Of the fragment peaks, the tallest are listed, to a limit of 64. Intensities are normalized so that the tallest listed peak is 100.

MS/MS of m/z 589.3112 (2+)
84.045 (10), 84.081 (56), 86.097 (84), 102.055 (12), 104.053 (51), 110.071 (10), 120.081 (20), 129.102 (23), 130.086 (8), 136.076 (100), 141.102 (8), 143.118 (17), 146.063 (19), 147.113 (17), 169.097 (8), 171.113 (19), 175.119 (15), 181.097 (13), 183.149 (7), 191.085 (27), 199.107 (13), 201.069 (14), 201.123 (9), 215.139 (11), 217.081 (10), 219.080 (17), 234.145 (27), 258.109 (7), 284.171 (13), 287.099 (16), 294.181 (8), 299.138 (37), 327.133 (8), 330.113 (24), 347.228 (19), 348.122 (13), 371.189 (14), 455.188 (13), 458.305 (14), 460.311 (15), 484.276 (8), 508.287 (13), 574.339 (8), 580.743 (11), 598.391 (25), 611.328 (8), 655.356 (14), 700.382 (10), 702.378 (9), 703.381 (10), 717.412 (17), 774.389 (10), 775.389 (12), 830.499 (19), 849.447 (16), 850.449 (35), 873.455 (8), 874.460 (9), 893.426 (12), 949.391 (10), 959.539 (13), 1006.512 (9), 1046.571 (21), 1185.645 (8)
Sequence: MSELQEIISK
Conf.: very high, 99%
Modifications: none
Molecular formula: C50H88N12O18S
Monoisotopic mass: 1176.6060 Da
Explained intensity: 45%
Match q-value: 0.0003
From protein: Probable periplasmic serine endoprotease DegP-like (htrA, D8DWJ3)
Position in protein: 349-358
Organism: Segatella baroniae
Measured neutral mass: 1176.608 Da
Residues the ladder does not order: Q5-E6
Assigned peaks: [(86.097, "Imm-L/I"), (84.081, "Imm-K-NH3"), (104.053, "Imm-M"), (234.145, "y2"), (191.085, "a2"), (330.113, "b3-H2O"), (129.102, "y1-H2O"), (1046.571, "y9"), (830.499, "y7"), (347.228, "y3"), (219.080, "b2"), (147.113, "y1"), (717.412, "y6"), (460.311, "y4"), (371.189, "int ELQ"), (201.069, "b2-H2O"), (959.539, "y8"), (348.122, "b3"), (102.055, "Imm-E"), (700.382, "y6-NH3"), (84.045, "Imm-E-H2O"), (130.086, "y1-NH3"), (484.276, "int LQEI")]
Further peaks fit a co-eluting peptide: KVVISAPAGNDLPTIVYNVNHK, 4+, precursor 588.08. Ions: y2 284.171, b6 598.391, y5 611.328, y6 774.389, y7 873.455

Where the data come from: Sampled organism(s): Segatella baroniae B14. Experimental condition: strain: B14; material: cells; medium: M2-B. The digesting enzyme was trypsin. Data were collected with HCD fragmentation on Q Exactive HF.